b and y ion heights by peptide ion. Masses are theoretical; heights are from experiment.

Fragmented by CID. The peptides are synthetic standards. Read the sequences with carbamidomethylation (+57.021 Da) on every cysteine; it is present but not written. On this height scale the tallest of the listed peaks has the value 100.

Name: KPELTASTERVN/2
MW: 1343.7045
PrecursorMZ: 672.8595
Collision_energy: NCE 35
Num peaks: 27
226.155 23 b2
320.687 3 b6²⁺
353.180 1 y6²⁺
355.198 9 b3
388.230 16 y3
414.727 1 b8²⁺
439.222 1 y8²⁺
468.282 23 b4
495.764 3 y9²⁺
517.273 11 y4
557.299 36 b10²⁺
560.286 4 y10²⁺
569.329 23 b5
606.833 41 b11²⁺
608.812 54 y11²⁺
618.321 26 y5
640.366 33 b6
705.353 50 y6
727.398 13 b7
776.390 64 y7
828.446 7 b8
877.437 100 y8
957.489 11 b9
990.521 77 y9
1119.564 70 y10
1212.658 3 b11
1216.617 80 y11

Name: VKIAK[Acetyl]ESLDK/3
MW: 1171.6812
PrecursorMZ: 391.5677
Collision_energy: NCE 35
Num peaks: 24
147.113 11 y1
171.131 3 b3²⁺
188.116 2 y3²⁺
228.171 30 b2
231.632 11 y4²⁺
262.140 18 y2
291.702 85 b5²⁺
341.255 13 b3
356.224 48 b6²⁺
375.224 31 y3
381.206 53 y6²⁺
399.740 4 b7²⁺
412.292 18 b4
416.724 13 y7²⁺
456.282 5 b8²⁺
462.256 82 y4
473.266 78 y8²⁺
513.795 14 b9²⁺
537.314 100 y9²⁺
582.397 15 b5
591.298 63 y5
711.440 7 b6
761.404 3 y6
798.472 3 b7

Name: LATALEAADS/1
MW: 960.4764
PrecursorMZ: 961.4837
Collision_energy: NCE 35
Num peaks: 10
357.213 2 b4
470.297 5 b5
492.194 3 y5
599.340 19 b6
605.278 4 y6
670.377 39 b7
676.315 2 y7
741.414 71 b8
777.362 6 y8
856.441 100 b9

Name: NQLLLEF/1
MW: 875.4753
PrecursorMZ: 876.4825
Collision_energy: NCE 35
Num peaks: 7
356.193 33 b3
469.277 48 b4
521.297 4 y4
582.361 58 b5
634.381 7 y5
711.404 100 b6
762.440 2 y6

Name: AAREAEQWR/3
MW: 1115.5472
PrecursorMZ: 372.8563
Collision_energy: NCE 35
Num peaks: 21
143.081 23 b2
175.119 19 y1
181.103 1 y2²⁺
214.616 2 b4²⁺
245.132 13 y3²⁺
250.135 12 b5²⁺
299.183 7 b3
309.653 3 y4²⁺
314.656 40 b6²⁺
345.172 10 y5²⁺
361.198 100 y2
378.685 8 b7²⁺
428.225 14 b4
471.725 23 b8²⁺
487.744 30 y7²⁺
489.257 76 y3
499.262 18 b5
523.262 27 y8²⁺
618.299 6 y4
628.305 13 b6
756.363 1 b7

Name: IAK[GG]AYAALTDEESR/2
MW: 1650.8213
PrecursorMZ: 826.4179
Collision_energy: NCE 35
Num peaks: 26
262.151 6 y2
391.194 5 y3
427.266 40 b3
498.303 31 b4
520.236 20 y4
566.803 1 b10²⁺
635.263 24 y5
661.367 41 b5
695.846 1 b12²⁺
732.404 40 b6
734.357 100 y12²⁺
736.311 59 y6
769.876 32 y13²⁺
803.441 29 b7
849.395 45 y7
916.525 35 b8
920.432 60 y8
991.469 63 y9
1017.573 15 b9
1132.600 10 b10
1154.532 72 y10
1225.570 69 y11
1261.642 5 b11
1390.685 7 b12
1467.707 1 y12
1477.717 1 b13

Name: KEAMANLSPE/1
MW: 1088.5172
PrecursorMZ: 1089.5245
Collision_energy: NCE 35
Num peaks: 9
460.222 1 b4
531.260 4 b5
630.309 2 y6
645.302 4 b6
758.387 26 b7
832.387 1 y8
845.419 100 b8
942.471 11 b9
961.430 1 y9

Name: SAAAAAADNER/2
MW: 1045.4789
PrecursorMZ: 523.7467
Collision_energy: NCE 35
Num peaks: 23
159.076 2 b2
175.119 13 y1
230.114 7 b3
301.151 6 b4
304.162 3 y2
338.156 24 y6²⁺
372.188 12 b5
373.675 3 y7²⁺
409.194 3 y8²⁺
418.204 7 y3
443.225 16 b6
444.712 14 y9²⁺
480.231 7 y10²⁺
514.262 100 b7
533.231 12 y4
604.269 25 y5
629.289 3 b8
675.306 32 y6
743.332 1 b9
746.343 17 y7
817.380 6 y8
872.374 8 b10
888.417 3 y9

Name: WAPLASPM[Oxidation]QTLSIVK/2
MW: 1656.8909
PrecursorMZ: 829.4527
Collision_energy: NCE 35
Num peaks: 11
446.297 1 y4
468.261 2 b4
539.298 6 b5
626.330 3 b6
700.895 100 y13²⁺
736.413 3 y14²⁺
1032.576 12 y9
1119.608 18 y10
1190.645 7 y11
1400.782 2 y13
1511.793 1 b14

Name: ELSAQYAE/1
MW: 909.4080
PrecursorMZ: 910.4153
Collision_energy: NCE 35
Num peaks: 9
382.161 3 y3
401.203 1 b4
510.219 15 y4
529.262 27 b5
581.257 9 y5
668.289 13 y6
692.325 70 b6
763.362 100 b7
781.373 3 y7